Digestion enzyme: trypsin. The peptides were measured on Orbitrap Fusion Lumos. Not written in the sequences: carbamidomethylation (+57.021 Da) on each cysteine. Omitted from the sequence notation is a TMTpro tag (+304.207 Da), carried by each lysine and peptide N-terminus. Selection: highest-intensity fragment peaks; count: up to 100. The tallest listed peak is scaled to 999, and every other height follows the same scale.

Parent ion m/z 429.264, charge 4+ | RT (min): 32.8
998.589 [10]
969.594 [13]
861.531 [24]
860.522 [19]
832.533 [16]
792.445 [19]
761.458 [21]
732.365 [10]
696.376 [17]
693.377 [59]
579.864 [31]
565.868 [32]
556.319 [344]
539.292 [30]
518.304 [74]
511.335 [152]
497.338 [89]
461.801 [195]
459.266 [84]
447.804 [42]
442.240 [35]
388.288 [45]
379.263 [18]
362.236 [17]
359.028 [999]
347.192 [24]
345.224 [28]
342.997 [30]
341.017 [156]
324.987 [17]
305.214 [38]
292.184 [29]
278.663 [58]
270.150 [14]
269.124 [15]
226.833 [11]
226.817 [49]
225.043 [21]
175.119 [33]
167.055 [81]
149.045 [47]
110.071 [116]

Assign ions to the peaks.
y5	556.319
b3^2	461.801
b4^2	511.335
immonium H	110.071
y4	459.266
y6	693.377
y5^2	278.663
intact tag	305.214
y4-NH3	442.240
y1	175.119
b5^2	579.864
y5-NH3	539.292
y3	345.224
y6^2	347.192
b9-H2O^2	761.458
y7	792.445
b1	362.236
int(PNG)	269.124
y5-NH3^2	270.150

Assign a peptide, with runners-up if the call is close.
GQKVHPNGIR (0.99)